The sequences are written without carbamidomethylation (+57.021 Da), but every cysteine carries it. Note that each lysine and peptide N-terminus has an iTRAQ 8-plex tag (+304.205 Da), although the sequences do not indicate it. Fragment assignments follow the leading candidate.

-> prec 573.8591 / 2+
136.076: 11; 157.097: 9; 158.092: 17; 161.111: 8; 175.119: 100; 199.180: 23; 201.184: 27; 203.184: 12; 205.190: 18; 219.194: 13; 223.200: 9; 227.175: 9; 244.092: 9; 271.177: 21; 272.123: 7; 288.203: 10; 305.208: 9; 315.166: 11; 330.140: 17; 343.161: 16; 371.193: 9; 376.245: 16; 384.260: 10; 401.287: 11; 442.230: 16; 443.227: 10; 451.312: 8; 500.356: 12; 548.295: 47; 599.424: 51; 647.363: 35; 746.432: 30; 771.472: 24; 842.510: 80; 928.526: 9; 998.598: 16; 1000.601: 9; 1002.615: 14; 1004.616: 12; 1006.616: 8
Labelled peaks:
  175.119 y1
  288.203 y2
  401.287 y3
  500.356 y4
  599.424 y5
  771.472 y7
  548.295 b3
  647.363 b4
  746.432 b5
  158.092 y1-NH3
  271.177 y2-NH3
  384.260 y3-NH3
  199.180 int. II-CO
  227.175 int. II
  272.123 int. GDV
  371.193 int. GDVV
Candidate: AGDVVIIR (99%)
Mods: only the fixed ones
Molecular formula: C44[13C]7H91N14[15N]O14
Monoisotopic mass: 1145.7075 Da
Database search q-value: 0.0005
Protein: dihydroxy-acid dehydratase (PHATRDRAFT_20547, B7G0B2)
Protein's organism: Phaeodactylum tricornutum

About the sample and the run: Origin (species): Phaeodactylum tricornutum. Sample conditions: material: cells. Enzyme: trypsin. The data come from LTQ Orbitrap Velos.